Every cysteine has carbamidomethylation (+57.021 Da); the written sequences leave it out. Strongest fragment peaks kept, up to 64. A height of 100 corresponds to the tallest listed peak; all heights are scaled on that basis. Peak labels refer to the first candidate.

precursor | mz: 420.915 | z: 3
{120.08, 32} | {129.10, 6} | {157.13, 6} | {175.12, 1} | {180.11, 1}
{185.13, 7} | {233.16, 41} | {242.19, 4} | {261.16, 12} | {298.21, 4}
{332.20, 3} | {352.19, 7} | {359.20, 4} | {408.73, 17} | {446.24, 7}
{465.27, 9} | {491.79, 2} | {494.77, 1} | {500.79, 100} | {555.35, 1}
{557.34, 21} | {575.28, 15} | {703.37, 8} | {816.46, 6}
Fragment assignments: 500.79 [y_9^2+], 233.16 [a_2], 120.08 [imm. F], 557.34 [y_10^2+], 408.73 [y_7^2+], 575.28 [y_5], 261.16 [b_2], 465.27 [y_8^2+], 703.37 [y_6], 446.24 [y_4], 352.19 [y_6^2+], 185.13 [LA internal], 816.46 [y_7], 157.13 [LA-CO internal], 242.19 [LK internal], 359.20 [y_3], 298.21 [LAI internal], 332.20 [b_3], 491.79 [b_9-NH3^2+], 180.11 [y_3^2+], 175.12 [y_1]
Assignment: FLAILKESPSR (confidence 99%)
Explained intensity: 97%
Precursor neutral mass: 1259.723 Da
Order not fixed by the main ion series: P9-S10

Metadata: Sample conditions: run type: standard. Acquired with HCD fragmentation. These are synthetic peptides, not a digest.